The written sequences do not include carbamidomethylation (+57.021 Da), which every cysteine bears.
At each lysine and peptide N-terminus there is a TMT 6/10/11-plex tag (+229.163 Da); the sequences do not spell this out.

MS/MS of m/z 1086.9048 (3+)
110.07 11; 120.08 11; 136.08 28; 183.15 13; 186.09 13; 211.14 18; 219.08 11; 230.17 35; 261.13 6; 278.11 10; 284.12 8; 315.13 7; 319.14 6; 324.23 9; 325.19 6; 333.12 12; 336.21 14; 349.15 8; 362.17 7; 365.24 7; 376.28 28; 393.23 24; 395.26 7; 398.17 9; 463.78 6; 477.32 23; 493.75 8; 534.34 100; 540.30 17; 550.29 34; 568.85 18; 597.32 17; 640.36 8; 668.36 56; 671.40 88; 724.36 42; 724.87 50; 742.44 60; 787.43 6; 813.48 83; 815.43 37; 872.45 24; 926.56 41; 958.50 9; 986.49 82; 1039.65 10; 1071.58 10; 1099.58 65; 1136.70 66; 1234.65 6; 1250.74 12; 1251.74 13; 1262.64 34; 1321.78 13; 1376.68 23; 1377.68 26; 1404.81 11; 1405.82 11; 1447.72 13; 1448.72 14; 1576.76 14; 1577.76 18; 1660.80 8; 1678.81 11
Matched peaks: 376.28: y1, 477.32: y2, 534.34: y3, 671.40: y4, 336.21: y4^2+, 742.44: y5, 813.48: y6, 926.56: y7, 463.78: y7^2+, 1039.65: y8, 1136.70: y9, 568.85: y9^2+, 1250.74: y10, 1321.78: y11, 393.23: b1, 540.30: b2, 597.32: b3, 668.36: b4, 815.43: b5, 872.45: b6, 986.49: b7, 1099.58: b8, 1262.64: b9, 1376.68: b10, 1447.72: b11, 1576.76: b12, 1404.81: y12-CH4SO, 365.24: a1, 640.36: a4, 787.43: a5, 958.50: a7, 1071.58: a8, 1234.65: a9, 183.15: int PL-CO, 186.09: int NA, 211.14: int PL, 219.08: int M(ox)A, 261.13: int IM(ox), 278.11: int YN, 315.13: int NAE, 319.14: int FGN, 324.23: int PLI, 325.19: int NPL, 333.12: int M(ox)AN, 349.15: int YNA, 362.17: int TIM(ox), 395.26: int PLIA, 110.07: imm(H), 120.08: imm(F), 136.08: imm(Y), 230.17: intact tag, 1251.74: y10 isotope, 1377.68: b10 isotope, 1405.82: y12-CH4SO isotope, 1448.72: b11 isotope, 1577.76: b12 isotope
Peptide: YFGAFGNLYNAETIM(ox)ANPLIAAHGTK
Reliability: secure, 99%
Alternatives: none found
Modifications: oxidation on M15 | Precursor mass error: -0.7 ppm | Explained intensity: 89% | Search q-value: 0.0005 | Observed mass: 3257.693 Da

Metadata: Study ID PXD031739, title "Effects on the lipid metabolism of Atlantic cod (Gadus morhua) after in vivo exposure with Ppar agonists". The material is from Gadus morhua. Recorded for this sample: material: liver. The protein sample was treated with trypsin for digestion. Acquisition: HCD on Q Exactive.